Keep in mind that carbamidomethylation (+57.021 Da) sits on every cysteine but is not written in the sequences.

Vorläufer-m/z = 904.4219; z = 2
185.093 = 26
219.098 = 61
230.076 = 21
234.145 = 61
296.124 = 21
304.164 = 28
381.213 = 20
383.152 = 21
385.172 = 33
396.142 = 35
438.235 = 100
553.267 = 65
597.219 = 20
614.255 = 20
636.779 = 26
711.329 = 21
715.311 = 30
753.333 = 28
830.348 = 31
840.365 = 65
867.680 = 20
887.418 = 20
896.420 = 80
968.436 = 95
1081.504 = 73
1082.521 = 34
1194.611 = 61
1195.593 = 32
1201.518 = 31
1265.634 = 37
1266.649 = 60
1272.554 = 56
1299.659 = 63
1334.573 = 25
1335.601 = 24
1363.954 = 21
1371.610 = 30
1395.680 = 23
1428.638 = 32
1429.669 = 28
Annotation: 219.098 = y2 | 753.333 = y7 | 840.365 = y8 | 968.436 = y9 | 1081.504 = y10 | 1194.611 = y11 | 1265.634 = y12 | 230.076 = b2 | 1334.573 = b12 | 396.142 = b4-H2O | 597.219 = b6-NH3 | 1429.669 = b13-H2O | 385.172 = PSEA internal
Match: DNPSEALIQSEQIAAAE plus a sodium ion in place of a proton (+21.982 Da), site not determined (confidence 0.90)

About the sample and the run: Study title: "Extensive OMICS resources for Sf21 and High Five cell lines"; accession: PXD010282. The study covers Spodoptera frugiperda and Trichoplusia ni. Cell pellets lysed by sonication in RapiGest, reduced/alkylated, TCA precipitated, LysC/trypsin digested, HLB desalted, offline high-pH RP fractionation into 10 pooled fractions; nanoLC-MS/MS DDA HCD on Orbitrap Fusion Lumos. Peptides were generated by digestion with trypsin. Multiply charged fragments may be listed at their singly charged m/z, since the data were charge-deconvoluted.